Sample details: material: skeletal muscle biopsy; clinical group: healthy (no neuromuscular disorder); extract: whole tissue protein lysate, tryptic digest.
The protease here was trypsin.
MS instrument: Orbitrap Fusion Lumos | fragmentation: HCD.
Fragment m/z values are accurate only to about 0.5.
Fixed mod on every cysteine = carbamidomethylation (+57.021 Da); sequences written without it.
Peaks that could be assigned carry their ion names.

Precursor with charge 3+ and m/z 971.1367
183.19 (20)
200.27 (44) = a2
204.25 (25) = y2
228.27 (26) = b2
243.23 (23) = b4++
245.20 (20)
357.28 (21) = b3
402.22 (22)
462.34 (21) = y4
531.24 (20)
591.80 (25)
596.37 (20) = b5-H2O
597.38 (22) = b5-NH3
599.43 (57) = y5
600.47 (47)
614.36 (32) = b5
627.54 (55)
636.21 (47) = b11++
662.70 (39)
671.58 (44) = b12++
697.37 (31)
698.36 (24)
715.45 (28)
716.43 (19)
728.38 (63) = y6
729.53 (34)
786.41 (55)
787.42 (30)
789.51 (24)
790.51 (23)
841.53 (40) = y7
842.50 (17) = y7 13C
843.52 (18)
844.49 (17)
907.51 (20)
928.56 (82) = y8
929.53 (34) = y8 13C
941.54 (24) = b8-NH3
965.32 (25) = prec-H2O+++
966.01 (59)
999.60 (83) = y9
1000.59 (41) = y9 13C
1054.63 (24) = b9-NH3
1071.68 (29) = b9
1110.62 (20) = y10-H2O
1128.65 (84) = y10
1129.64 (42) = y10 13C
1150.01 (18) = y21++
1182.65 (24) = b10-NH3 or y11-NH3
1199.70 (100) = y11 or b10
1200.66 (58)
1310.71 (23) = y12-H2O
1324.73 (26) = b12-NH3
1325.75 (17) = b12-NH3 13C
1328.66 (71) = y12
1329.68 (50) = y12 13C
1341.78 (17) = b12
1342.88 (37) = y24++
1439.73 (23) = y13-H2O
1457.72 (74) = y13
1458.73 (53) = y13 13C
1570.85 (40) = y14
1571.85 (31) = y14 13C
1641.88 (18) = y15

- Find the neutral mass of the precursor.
  2910.388 Da, which is the difference m/z − 1.00728 multiplied by 3.

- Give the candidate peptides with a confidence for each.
  QVEQEKSELQAALEEAEASLEHEEGK
P(correct): 99%

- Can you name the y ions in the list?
  y2, y4, y5, y6, y7, y8, y9, y10, y12, y13, y14, y15, y21 and y24.

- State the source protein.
  Myosin-1 (MYH1, P12882), residues 1536 to 1561.